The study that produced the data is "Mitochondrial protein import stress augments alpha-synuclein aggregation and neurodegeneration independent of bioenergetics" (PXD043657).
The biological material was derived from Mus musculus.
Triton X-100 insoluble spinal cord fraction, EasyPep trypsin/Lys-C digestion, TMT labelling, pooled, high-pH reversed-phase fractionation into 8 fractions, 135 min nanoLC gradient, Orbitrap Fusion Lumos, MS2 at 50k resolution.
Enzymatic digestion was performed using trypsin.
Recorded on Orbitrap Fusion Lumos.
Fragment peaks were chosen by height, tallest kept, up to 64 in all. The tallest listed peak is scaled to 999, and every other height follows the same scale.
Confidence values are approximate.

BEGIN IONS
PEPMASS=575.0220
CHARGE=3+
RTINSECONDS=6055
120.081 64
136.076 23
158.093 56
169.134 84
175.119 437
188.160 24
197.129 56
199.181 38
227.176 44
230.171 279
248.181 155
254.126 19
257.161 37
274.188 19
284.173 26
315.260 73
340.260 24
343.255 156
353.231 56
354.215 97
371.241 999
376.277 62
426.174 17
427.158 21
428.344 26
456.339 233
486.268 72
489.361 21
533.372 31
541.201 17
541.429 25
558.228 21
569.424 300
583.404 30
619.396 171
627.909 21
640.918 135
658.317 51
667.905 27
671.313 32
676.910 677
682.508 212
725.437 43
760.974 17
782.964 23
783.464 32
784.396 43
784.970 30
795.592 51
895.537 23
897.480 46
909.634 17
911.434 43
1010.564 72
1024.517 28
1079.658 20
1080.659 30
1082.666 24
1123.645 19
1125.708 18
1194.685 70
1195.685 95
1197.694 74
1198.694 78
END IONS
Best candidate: [TMT6plex]-LLLLLNRGDDPVR (99%)
Modified residues: a TMT 6/10/11-plex tag on the N-terminus
Formula: C74[13C]4H136N21[15N]O21
Precursor mass error: +5.0 ppm
Cleavages seen: 11 of 12
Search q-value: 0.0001
Species: Mus musculus
Neutral mass: 1722.044 Da
Peak annotations:
371.24 y3
676.91 b10(2+)
175.12 y1
569.42 b3
230.17 tag ion
456.34 b2
682.51 b4
619.40 b9(2+)
343.26 b1
354.22 y3-17
169.13 int PV-28
315.26 a1
486.27 y4
158.09 y1-17
353.23 y3-18
197.13 int PV
658.32 y6
795.59 b5
227.18 int LL
725.44 b11(2+)
911.43 y8-17
199.18 int LL-28
257.16 y2-17
533.37 b7(2+)
1024.52 y9-17
667.91 b10-18(2+)
428.34 a2
541.43 a3
340.26 int LLL
274.19 y2
909.63 b6